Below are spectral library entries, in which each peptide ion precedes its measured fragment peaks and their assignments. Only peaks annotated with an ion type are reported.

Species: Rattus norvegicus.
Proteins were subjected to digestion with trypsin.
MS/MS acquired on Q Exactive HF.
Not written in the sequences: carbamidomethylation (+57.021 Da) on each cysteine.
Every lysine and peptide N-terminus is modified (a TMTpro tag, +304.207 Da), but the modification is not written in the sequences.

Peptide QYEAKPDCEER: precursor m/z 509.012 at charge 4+
• (175.119,16) = y1+
• (304.162,11) = y2+
• (305.215,43) = whole tag
• (568.342,13) = a2+
• (579.310,30) = b2-NH3+
• (593.235,29) = y4+
• (596.337,6) = b2+
• (633.390,5) = internal-EAK
• (708.263,26) = y5+
• (708.351,41) = b3-NH3+
• (725.379,10) = b3+
• (778.406,7) = b4-H2O+
• (796.418,5) = b4+
• (805.314,100) = y6+
• (1211.693,12) = b5-NH3+
• (1237.615,18) = y7+
• (1308.653,13) = y8+
• (1437.696,16) = y9+
P(correct): 99%

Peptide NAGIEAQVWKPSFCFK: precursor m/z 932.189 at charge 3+
• (305.214,15) = whole tag
• (419.257,12) = b1+
• (451.320,13) = y1+
• (490.295,8) = b2+
• (547.316,10) = b3+
• (598.388,9) = y2+
• (632.406,5) = a4+
• (660.400,17) = b4+
• (758.419,13) = y3+
• (789.442,23) = b5+
• (860.478,18) = b6+
• (905.487,8) = y4+
• (988.538,28) = b7+
• (992.520,7) = y5+
• (1071.564,5) = y6-H2O+
• (1087.608,28) = b8+
• (1089.572,100) = y6+
• (1521.876,21) = y7+
• (1677.994,14) = a10+
• (1705.988,54) = b10+
• (1707.960,16) = y8+
• (1807.024,6) = y9+
• (2794.550,67) = prec+
P(correct): 99%

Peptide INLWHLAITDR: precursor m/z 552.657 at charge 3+
• (110.071,100) = immonium H
• (158.092,6) = y1-NH3+
• (159.092,61) = immonium W
• (175.119,35) = y1+
• (185.128,3) = internal-LA
• (223.155,9) = internal-HL-CO
• (251.150,11) = internal-HL
• (273.119,3) = y2-NH3+
• (305.215,6) = whole tag
• (374.167,7) = y3-NH3+
• (390.303,4) = a1+
• (391.193,5) = y3+
• (418.298,15) = b1+
• (504.278,15) = y4+
• (532.341,52) = b2+
• (575.314,58) = y5+
• (617.430,20) = a3+
• (645.425,74) = b3+
• (688.398,78) = y6+
• (803.509,17) = a4+
• (808.431,3) = y7-NH3+
• (825.457,63) = y7+
• (831.504,42) = b4+
• (940.569,5) = a5+
• (968.563,13) = b5+
• (1011.536,15) = y8+
• (1081.648,8) = b6+
• (1124.619,4) = y9+
• (1152.685,4) = b7+
• (1238.664,10) = y10+
• (1655.954,5) = prec+
P(correct): 99%